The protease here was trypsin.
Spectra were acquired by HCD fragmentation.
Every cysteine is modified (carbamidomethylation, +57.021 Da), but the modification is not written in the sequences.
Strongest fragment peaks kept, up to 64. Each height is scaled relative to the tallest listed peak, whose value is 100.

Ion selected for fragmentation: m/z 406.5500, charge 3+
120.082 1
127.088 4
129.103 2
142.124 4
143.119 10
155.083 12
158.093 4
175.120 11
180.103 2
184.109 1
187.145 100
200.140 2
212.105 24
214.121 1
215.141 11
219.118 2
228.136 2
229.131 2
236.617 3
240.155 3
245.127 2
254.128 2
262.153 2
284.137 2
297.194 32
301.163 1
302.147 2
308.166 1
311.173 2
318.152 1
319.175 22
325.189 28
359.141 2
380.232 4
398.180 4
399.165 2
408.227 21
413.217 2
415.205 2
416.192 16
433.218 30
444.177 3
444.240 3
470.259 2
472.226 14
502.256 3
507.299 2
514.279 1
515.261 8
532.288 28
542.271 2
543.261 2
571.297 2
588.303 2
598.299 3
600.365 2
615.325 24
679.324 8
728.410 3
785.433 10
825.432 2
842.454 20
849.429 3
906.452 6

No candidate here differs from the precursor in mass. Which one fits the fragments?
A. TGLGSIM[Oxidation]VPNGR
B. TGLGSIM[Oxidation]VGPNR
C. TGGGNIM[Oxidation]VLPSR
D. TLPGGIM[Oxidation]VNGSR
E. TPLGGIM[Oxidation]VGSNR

D (TLPGGIM[Oxidation]VNGSR).

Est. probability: 0.99
Fragment annotation:
175.120 y1+
262.153 y2+
319.175 y3+
433.218 y4+
532.288 y5+
679.324 y6+
849.429 y8+
906.452 y9+
502.256 y10++
215.141 b2+
785.433 b8+
158.093 y1-NH3+
245.127 y2-NH3+
301.163 y3-H2O+
302.147 y3-NH3+
415.205 y4-H2O+
416.192 y4-NH3+
514.279 y5-H2O+
515.261 y5-NH3+
615.325 y6-CH4SO+
728.410 y7-CH4SO+
842.454 y9-CH4SO+
470.259 y10-CH4SO++
408.227 b5-H2O+
187.145 a2+
127.088 PG-CO internal
155.083 PG internal
212.105 PGG internal
214.121 VN internal
228.136 GGI internal
318.152 GIM[Oxidation] internal
325.189 LPGG internal
472.226 PGGIM[Oxidation] internal
571.297 PGGIM[Oxidation]V internal